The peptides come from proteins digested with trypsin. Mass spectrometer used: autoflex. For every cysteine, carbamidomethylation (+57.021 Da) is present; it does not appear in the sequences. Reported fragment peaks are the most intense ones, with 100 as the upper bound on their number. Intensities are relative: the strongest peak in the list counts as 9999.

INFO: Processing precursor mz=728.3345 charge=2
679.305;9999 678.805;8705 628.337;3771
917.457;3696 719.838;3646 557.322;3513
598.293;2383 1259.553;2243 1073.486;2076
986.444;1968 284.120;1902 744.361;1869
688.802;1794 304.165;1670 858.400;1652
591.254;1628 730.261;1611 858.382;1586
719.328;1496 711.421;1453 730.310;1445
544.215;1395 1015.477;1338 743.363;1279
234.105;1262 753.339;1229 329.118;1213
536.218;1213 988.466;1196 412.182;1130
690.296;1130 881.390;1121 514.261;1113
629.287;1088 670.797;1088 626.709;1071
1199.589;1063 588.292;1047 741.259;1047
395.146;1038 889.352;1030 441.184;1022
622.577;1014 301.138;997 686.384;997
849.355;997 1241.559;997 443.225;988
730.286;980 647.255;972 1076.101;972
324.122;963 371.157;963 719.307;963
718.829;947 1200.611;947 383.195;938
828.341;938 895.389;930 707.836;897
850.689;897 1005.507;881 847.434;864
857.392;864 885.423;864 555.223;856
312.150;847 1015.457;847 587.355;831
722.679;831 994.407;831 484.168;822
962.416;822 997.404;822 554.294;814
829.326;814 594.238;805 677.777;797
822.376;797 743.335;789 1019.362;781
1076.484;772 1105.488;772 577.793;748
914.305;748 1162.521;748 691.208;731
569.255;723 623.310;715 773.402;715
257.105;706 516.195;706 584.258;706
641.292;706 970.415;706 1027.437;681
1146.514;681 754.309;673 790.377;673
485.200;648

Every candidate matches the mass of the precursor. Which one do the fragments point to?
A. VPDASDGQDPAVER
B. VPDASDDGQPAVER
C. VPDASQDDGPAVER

Best fit: C

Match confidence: 99%
Ion assignments: 304.17 (y2), 628.34 (y6), 743.36 (y7), 858.40 (y8), 986.44 (y9), 1073.49 (y10), 1259.55 (y12), 678.81 (y13(2+)), 312.15 (b3), 383.20 (b4), 598.29 (b6), 828.34 (b8), 554.29 (y5-NH3), 1241.56 (y12-H2O), 719.33 (p-H2O(2+)), 719.84 (p-NH3(2+)), 371.16 (internal PDAS), 679.31 (y13(2+) M+1)